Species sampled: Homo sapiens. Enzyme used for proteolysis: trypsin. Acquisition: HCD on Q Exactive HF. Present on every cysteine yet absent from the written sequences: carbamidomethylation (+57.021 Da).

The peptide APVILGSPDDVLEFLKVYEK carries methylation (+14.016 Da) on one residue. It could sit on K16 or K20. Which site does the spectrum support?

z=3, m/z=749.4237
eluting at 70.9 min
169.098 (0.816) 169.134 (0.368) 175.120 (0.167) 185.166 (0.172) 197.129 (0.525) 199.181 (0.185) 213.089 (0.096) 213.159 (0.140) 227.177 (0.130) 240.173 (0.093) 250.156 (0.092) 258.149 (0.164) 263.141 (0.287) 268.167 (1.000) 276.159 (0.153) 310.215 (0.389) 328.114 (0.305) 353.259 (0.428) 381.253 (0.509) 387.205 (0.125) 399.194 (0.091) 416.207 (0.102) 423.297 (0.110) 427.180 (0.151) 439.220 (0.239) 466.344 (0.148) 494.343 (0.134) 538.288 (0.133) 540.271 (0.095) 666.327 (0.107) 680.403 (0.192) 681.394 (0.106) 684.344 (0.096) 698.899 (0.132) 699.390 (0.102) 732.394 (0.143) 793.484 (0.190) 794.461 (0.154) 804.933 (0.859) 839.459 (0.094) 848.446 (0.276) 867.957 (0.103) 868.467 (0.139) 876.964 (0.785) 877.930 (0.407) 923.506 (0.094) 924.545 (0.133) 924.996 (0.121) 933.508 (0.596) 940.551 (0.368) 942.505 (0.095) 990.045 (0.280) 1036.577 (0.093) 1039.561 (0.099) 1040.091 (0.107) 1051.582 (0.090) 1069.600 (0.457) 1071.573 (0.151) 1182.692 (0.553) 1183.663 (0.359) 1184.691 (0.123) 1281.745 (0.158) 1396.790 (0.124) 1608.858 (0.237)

The modification sits at K16, so the peptide is APVILGSPDDVLEFLK(+14.02)VYEK. y2 at 276.159, y3 at 439.220 and y4 at 538.288: consistent with K16, not with K20.

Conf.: fairly confident
Marked peaks: 268.167 (b3) | 804.933 (y13(2+)) | 169.098 (b2) | 876.964 (y15(2+)) | 933.508 (y16(2+)) | 1182.692 (y9) | 197.129 (int. PV) | 381.253 (b4) | 1069.600 (y8) | 353.259 (a4) | 310.215 (int. PVI) | 169.134 (int. PV-28) | 940.551 (y7) | 328.114 (int. PDD) | 263.141 (int. VY) | 990.045 (y17(2+)) | 848.446 (y14(2+)) | 439.220 (y3) | 1608.858 (y13) | 680.403 (y5) | 793.484 (y6) | 199.181 (int. IL-28) | 185.166 (int. VI-28) | 258.149 (y2-18) | 1281.745 (y10) | 276.159 (y2) | 466.344 (a5) | 213.159 (int. VI) | 494.343 (b5) | 538.288 (y4) | 698.899 (y11(2+)) | 227.177 (int. IL) | 1396.790 (y11) | 924.996 (y16-17(2+)) | 423.297 (int. PVIL) | 867.957 (y15-18(2+)) | 1039.561 (y18(2+)) | 213.089 (int. PD) | 540.271 (int. PDDVL) | 839.459 (y14-18(2+)) | 240.173 (a3) | 250.156 (b3-18) | 1051.582 (y8-18)